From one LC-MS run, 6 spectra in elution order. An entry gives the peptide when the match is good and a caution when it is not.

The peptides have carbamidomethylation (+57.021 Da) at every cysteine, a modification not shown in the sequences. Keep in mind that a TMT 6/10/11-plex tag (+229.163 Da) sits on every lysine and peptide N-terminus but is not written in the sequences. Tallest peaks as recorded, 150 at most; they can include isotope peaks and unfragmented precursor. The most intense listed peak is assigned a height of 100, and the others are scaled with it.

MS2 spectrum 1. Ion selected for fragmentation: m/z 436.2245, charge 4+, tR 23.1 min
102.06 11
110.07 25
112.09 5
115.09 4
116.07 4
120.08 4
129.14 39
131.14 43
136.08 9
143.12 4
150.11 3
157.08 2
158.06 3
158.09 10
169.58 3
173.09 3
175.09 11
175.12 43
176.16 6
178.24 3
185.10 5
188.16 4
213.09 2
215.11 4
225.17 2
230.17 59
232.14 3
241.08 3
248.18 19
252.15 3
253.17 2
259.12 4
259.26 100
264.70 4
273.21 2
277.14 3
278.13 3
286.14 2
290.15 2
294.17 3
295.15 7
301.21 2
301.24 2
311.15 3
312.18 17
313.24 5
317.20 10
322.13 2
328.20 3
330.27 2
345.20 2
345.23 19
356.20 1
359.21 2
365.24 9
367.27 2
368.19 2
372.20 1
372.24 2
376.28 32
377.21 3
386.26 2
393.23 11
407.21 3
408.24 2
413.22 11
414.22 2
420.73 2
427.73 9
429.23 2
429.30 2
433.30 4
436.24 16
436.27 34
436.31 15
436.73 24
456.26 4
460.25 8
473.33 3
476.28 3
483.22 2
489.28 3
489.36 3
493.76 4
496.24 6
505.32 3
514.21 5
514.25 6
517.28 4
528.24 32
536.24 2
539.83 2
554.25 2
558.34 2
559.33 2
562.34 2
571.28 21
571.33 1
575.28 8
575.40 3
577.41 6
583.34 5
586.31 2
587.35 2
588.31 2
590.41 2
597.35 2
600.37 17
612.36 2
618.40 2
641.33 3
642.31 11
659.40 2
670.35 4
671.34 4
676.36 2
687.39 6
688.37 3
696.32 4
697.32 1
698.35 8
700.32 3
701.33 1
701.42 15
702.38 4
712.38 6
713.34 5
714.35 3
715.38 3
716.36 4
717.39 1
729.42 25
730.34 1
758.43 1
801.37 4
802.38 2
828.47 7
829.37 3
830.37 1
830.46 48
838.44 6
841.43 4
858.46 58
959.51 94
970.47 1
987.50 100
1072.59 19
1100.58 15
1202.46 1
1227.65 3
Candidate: VRDEEELAGW[+15.9949]HR
Chance of being right: 75%
What each peak is:
102.06: E immonium
110.07: H immonium
112.09: R-NH3 immonium
129.14: reporter ion
131.14: reporter ion
158.09: y(1)-NH3
175.12: y(1)
230.17: tag ion
286.14: y(4)^2
294.17: y(2)-H2O
295.15: y(2)-NH3
301.24: a(1)
312.18: y(2)
356.20: b(4)-H2O^2
420.73: b(5)-H2O^2
496.24: y(3)-H2O
514.25: y(3)
554.25: y(4)-NH3
571.28: y(4)
583.34: b(3)-NH3
586.31: b(8)^2
600.37: b(3)
642.31: y(5)
712.38: b(4)-NH3
830.46: a(5)
841.43: b(5)-NH3
858.46: b(5)
959.51: a(6)
970.47: b(6)-NH3
987.50: b(6)
1072.59: a(7)
1100.58: b(7)

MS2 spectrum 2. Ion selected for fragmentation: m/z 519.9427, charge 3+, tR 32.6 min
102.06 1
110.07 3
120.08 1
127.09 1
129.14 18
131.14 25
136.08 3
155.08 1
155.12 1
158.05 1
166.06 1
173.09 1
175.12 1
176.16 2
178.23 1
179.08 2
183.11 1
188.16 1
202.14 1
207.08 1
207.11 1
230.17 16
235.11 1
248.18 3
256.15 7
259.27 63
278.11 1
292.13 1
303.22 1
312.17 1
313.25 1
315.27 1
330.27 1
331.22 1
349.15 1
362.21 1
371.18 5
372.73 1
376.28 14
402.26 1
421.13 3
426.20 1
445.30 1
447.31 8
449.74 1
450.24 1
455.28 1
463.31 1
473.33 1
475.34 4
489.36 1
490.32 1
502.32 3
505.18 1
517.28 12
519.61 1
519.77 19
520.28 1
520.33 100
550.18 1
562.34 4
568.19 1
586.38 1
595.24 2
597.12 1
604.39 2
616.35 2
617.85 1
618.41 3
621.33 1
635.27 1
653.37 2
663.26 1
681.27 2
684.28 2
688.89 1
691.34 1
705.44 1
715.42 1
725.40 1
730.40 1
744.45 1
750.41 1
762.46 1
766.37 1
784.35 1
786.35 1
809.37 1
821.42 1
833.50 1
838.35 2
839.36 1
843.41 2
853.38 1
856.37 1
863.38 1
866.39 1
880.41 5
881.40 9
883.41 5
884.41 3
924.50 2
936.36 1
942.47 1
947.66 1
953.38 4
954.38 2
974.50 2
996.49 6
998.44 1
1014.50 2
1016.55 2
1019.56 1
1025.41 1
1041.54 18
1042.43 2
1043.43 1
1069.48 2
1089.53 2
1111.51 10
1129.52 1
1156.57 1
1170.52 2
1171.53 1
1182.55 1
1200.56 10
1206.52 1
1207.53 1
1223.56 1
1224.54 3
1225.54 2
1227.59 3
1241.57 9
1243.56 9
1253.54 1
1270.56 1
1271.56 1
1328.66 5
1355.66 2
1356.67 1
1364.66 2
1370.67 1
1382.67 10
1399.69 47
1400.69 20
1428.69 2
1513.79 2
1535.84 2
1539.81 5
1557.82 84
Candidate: TADVVSGDDAK plus a sodium ion in place of a proton (+21.982 Da), site not determined
Chance of being right: 90%
What each peak is:
129.14: reporter ion
131.14: reporter ion
230.17: tag ion
303.22: a(1)
331.22: b(1)
376.28: y(1)
402.26: b(2)
447.31: y(2)
517.28: b(3)
562.34: y(3)
616.35: b(4)
715.42: b(5)
843.41: y(6)
942.47: y(7)
996.49: b(8)
1041.54: y(8)
1111.51: b(9)
1156.57: y(9)
1182.55: b(10)
1557.82: prec

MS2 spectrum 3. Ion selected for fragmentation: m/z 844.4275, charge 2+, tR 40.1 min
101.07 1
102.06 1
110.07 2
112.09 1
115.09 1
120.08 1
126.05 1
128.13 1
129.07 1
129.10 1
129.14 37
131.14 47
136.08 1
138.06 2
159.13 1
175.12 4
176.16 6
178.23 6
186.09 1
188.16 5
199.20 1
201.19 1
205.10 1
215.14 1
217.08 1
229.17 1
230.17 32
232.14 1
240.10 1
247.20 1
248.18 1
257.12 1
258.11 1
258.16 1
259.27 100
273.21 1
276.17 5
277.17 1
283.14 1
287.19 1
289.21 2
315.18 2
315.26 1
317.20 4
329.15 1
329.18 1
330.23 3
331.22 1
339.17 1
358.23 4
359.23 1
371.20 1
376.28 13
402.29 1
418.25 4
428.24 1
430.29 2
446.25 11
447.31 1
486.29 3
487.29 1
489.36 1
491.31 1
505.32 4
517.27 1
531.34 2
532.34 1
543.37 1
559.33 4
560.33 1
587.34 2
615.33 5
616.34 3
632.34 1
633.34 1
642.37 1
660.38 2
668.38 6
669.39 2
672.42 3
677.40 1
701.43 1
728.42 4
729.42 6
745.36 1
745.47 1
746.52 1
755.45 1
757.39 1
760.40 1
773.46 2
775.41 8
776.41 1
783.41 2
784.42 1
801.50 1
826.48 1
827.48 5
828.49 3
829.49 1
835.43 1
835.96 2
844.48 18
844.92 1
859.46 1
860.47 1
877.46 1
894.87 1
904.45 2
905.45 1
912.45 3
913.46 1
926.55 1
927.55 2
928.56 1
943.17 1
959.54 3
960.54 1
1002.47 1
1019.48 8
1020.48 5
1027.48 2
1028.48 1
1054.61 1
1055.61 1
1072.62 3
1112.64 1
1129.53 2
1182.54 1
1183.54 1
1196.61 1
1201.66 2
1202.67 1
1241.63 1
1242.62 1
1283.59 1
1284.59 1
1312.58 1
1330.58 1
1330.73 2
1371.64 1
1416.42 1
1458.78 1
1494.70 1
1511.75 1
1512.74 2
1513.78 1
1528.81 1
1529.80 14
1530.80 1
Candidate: SELTDEDYEK as its M+1 isotope
Chance of being right: 99%
What each peak is:
102.06: E immonium
128.13: reporter ion
129.14: reporter ion
131.14: reporter ion
136.08: Y immonium
230.17: tag ion
289.21: a(1)
317.20: b(1)
376.28: y(1)
418.25: a(2)
428.24: b(2)-H2O
446.25: b(2)
505.32: y(2)
531.34: a(3)
532.34: a(3) isotope
559.33: b(3)
560.33: b(3) isotope
642.37: b(4)-H2O
660.38: b(4)
668.38: y(3)
669.39: y(3) isotope
757.39: b(5)-H2O
775.41: b(5)
776.41: b(5) isotope
783.41: y(4)
784.42: y(4) isotope
904.45: b(6)
905.45: b(6) isotope
912.45: y(5)
913.46: y(5) isotope
1019.48: b(7)
1020.48: b(7) isotope
1027.48: y(6)
1028.48: y(6) isotope
1182.54: b(8)
1183.54: b(8) isotope

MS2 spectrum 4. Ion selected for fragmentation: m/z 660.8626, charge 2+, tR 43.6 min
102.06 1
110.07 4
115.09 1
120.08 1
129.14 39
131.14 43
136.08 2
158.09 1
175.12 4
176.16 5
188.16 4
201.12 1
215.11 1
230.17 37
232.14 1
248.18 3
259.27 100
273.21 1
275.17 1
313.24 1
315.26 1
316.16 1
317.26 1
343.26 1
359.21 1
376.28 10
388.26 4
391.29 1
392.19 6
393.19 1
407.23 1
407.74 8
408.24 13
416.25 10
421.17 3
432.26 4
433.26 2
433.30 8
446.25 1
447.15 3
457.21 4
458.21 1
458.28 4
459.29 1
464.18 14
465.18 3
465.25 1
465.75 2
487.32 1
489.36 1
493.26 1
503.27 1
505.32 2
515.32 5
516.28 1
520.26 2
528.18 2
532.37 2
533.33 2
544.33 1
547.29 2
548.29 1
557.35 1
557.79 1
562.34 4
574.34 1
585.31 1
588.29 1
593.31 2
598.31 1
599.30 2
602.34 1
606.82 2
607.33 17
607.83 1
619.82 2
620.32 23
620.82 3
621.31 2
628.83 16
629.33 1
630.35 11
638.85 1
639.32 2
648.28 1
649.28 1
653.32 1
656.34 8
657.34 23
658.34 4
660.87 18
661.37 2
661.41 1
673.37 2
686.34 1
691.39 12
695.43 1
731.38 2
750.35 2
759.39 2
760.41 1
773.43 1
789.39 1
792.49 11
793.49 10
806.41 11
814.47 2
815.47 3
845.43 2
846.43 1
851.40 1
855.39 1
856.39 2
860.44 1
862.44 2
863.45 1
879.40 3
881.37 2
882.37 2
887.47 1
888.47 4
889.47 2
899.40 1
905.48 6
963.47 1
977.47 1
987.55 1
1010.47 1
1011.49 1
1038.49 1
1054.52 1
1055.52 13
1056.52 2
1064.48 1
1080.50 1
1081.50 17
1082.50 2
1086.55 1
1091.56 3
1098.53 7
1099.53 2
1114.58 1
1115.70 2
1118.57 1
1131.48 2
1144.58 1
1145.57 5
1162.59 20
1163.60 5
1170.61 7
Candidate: WVN[+0.9840]EEGK
Chance of being right: 99%
What each peak is:
102.06: E immonium
129.14: reporter ion
131.14: reporter ion
230.17: tag ion
376.28: y(1)
388.26: a(1)
416.25: b(1)
433.30: y(2)
487.32: a(2)
515.32: b(2)
544.33: y(3)-H2O
562.34: y(3)
630.35: b(3)
660.87: prec^2
661.37: prec^2 isotope
673.37: y(4)-H2O
691.39: y(4)
759.39: b(4)
789.39: y(5)-NH3
806.41: y(5)
887.47: y(6)-H2O
905.48: y(6)

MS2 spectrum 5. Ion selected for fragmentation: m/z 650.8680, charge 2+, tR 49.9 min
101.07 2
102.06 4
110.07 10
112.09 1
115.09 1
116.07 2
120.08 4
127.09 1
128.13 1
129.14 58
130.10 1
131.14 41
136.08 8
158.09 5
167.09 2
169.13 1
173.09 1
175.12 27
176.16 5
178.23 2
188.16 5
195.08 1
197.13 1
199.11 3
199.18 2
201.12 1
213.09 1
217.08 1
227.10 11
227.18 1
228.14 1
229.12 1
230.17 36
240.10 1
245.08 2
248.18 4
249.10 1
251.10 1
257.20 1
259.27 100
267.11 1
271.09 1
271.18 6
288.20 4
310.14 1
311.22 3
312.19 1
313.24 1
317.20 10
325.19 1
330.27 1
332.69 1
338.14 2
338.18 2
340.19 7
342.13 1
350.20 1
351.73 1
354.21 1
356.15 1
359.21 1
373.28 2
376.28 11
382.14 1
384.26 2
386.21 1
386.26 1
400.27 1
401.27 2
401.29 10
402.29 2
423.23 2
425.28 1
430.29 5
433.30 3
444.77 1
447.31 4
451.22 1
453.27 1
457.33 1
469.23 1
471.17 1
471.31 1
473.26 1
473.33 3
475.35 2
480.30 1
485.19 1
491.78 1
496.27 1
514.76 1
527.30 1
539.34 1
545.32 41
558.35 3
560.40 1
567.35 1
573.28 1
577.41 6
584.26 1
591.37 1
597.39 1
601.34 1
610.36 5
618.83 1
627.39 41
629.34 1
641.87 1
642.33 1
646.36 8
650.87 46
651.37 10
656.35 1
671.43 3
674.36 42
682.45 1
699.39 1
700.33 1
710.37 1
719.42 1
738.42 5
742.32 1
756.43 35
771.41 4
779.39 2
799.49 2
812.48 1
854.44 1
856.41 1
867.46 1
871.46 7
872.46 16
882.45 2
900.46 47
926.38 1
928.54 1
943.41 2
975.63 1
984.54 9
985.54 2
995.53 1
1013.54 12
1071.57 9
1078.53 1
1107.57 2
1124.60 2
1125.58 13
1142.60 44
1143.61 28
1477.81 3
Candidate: SLDEPEIIR
Chance of being right: 99%
What each peak is:
102.06: E immonium
112.09: R-NH3 immonium
128.13: reporter ion
129.14: reporter ion
131.14: reporter ion
158.09: y(1)-NH3
175.12: y(1)
199.11: int EP-CO
199.18: int II-CO
201.12: int LD-CO
217.08: int DE-CO
227.10: int EP
227.18: int II
229.12: int LD
230.17: tag ion
245.08: int DE
271.18: y(2)-NH3
288.20: y(2)
317.20: b(1)
338.14: int EPE-H2O
340.19: int PEI
342.13: int DEP
356.15: int EPE
384.26: y(3)-NH3
401.29: y(3)
402.29: y(3) isotope
430.29: b(2)
453.27: int PEII
469.23: int EPEI
471.17: int DEPE
527.30: b(3)-H2O
545.32: b(3)
610.36: y(5)-NH3
627.39: y(5)
641.87: prec-H2O^2
646.36: a(4)
650.87: prec^2
651.37: prec^2 isotope
656.35: b(4)-H2O
674.36: b(4)
738.42: y(6)-H2O
756.43: y(6)
771.41: b(5)
871.46: y(7)
872.46: a(6)
882.45: b(6)-H2O
900.46: b(6)
984.54: y(8)
985.54: a(7)
995.53: b(7)-H2O
1013.54: b(7)

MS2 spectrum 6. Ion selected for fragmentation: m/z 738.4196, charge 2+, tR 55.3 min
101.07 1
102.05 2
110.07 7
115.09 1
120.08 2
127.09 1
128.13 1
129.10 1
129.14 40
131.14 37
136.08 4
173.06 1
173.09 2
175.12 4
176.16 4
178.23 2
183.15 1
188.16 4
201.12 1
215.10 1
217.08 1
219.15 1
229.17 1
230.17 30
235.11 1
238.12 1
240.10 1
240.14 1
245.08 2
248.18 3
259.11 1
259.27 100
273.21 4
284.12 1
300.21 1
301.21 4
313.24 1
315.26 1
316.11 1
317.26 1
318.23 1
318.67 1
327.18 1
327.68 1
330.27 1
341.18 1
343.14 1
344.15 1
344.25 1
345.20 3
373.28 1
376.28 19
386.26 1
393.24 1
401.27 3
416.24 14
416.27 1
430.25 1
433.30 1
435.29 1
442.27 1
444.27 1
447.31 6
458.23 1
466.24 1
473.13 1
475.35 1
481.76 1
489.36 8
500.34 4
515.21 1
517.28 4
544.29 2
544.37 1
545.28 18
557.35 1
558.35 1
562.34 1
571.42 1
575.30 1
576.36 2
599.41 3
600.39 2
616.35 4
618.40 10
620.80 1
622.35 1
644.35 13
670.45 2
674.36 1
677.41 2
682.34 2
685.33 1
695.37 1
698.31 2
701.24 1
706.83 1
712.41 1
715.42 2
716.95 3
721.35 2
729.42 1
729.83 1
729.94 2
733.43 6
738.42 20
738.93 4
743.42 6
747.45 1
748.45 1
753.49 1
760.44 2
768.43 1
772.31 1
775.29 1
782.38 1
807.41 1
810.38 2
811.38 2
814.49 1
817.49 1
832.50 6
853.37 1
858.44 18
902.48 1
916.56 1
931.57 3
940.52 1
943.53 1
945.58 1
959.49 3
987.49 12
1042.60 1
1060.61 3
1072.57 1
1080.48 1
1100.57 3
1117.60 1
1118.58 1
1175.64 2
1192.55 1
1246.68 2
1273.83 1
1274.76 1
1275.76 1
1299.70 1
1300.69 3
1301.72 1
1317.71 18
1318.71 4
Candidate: AN[+0.9840]EVVDEIK
Chance of being right: 99%
What each peak is:
102.05: E immonium
128.13: reporter ion
129.14: reporter ion
131.14: reporter ion
230.17: tag ion
273.21: a(1)
301.21: b(1)
344.15: int N[+0.9840]EV
376.28: y(1)
416.24: b(2)
489.36: y(2)
517.28: a(3)
545.28: b(3)
600.39: y(3)-H2O
616.35: a(4)
618.40: y(3)
644.35: b(4)
715.42: y(4)-H2O
729.42: prec-H2O^2
733.43: y(4)
738.42: prec^2
738.93: prec^2 isotope
743.42: b(5)
814.49: y(5)-H2O
832.50: y(5)
858.44: b(6)
931.57: y(6)
959.49: a(7)
987.49: b(7)
1042.60: y(7)-H2O
1060.61: y(7)
1072.57: a(8)
1100.57: b(8)
1175.64: y(8)

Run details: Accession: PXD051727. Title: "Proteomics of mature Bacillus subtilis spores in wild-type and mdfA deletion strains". Sampled organism(s): Bacillus subtilis PY79. The study asks how metabolic differentiation during sporulation, which depends on the mdfA (yjbA) gene, affects the proteome of mature Bacillus subtilis spores. Wild-type and mdfA deletion spores were labelled with two TMT10plex tags (129C and 130N), combined, and split into eight high-pH reversed-phase fractions. Sample details: strain: PY79; material: mature spores; extract: high pH reversed-phase peptide fraction; fraction: 1. Protease used: trypsin. MS used: Orbitrap Fusion.